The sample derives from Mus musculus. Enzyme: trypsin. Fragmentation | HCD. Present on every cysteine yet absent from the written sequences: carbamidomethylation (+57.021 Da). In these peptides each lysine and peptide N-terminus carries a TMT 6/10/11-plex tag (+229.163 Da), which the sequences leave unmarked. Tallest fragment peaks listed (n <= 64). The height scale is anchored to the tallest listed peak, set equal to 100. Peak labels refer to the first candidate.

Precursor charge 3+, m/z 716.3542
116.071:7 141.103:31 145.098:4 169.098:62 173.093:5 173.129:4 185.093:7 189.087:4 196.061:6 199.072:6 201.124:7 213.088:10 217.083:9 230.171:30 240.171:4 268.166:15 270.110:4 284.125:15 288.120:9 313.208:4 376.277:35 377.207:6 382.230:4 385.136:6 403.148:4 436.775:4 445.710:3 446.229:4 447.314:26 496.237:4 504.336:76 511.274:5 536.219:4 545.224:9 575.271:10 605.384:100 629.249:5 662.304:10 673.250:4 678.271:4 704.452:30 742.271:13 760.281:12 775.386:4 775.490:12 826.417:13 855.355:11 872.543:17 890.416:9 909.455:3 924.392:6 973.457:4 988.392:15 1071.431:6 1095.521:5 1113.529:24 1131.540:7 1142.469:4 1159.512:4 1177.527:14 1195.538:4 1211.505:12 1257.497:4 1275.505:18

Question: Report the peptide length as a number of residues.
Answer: Residue count: 16.

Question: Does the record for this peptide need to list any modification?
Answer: Yes, this peptide has oxidation on M1 and phosphorylation on S2.

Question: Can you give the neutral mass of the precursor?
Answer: 2146.041 Da [(m/z − 1.00728) × 3].

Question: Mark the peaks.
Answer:
  141.103 PA-CO internal
  145.098 TA-CO internal
  169.098 PA internal
  173.093 TA internal
  173.129 SL-CO internal
  185.093 DP-CO internal
  189.087 ES-CO internal
  199.072 ES-H2O internal
  201.124 SL internal
  213.088 DP internal
  217.083 ES internal
  230.171 tag ion
  268.166 PAV internal
  270.110 DTA-H2O internal
  284.125 ADP internal
  288.120 DTA internal
  376.277 y1
  377.207 b1
  403.148 DTAD internal
  436.775 y7^2
  446.229 b2-H3PO4
  447.314 y2
  504.336 y3
  575.271 b3-H3PO4
  605.384 y4
  662.304 b4-H3PO4
  673.250 b3
  704.452 y5
  742.271 b4-H2O
  760.281 b4
  775.386 b5-H3PO4
  775.490 y6
  855.355 b5-H2O
  872.543 y7
  890.416 b6-H3PO4
  924.392 b6-CH4SO
  988.392 b6
  1071.431 b7-H2O
  1142.469 b8-H2O
  1177.527 b9-H3PO4
  1211.505 b9-CH4SO
  1257.497 b9-H2O
  1275.505 b9

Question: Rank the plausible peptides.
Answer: M[Oxidation]S[Phospho]ESLDTADPAVTGAK
Estimated confidence: high

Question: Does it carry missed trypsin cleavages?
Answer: The peptide contains none.

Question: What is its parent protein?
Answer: Ras-related protein Rab-3A (Rab3a, P63011), residues 187 to 202.

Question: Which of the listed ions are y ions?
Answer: y1, y2, y3, y4, y5, y6 and y7.